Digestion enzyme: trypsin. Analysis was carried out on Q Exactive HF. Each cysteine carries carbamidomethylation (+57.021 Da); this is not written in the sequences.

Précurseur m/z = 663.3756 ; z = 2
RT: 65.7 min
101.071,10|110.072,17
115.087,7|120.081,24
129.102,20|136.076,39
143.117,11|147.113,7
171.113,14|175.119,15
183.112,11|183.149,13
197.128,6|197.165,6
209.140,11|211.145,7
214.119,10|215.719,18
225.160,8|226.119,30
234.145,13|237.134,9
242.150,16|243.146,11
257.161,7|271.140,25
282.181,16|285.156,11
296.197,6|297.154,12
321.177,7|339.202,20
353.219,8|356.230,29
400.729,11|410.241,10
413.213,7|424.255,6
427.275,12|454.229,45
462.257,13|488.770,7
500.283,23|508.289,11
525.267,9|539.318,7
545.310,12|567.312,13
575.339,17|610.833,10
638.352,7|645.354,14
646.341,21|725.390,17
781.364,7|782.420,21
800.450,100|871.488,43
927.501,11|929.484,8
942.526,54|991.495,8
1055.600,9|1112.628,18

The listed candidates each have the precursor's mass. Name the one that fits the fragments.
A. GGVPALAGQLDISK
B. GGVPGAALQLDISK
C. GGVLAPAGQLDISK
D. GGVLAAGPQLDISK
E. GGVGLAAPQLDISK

Answer: E
b and y ions that find a matching peak: 7 for A, 7 for B, 7 for C, 9 for D and 12 for E.

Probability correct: 0.99
Fragment ions: 101.071 (imm(Q)), 129.102 (y(1)-H2O), 147.113 (y(1)), 214.119 (b(3)), 234.145 (y(2)), 242.150 (int. GLA), 243.146 (a(4)), 271.140 (b(4)), 297.154 (int. APQ), 339.202 (int. PQL), 353.219 (int. LAAP), 400.729 (y(7)^2+), 410.241 (int. APQL), 454.229 (int. PQLD), 462.257 (y(4)), 508.289 (b(7)-H2O), 567.312 (int. PQLDI), 575.339 (y(5)), 800.450 (y(7)), 871.488 (y(8)), 942.526 (y(9)), 1055.600 (y(10)), 1112.628 (y(11))
Probably co-isolated: HVNINRIEIMPTSQSFGPQPVER (4+, m/z 663.09): 175.119 (y(1)), 237.134 (b(2)), 500.283 (y(4)), 725.390 (y(6)), 782.420 (y(7)), 929.484 (y(8))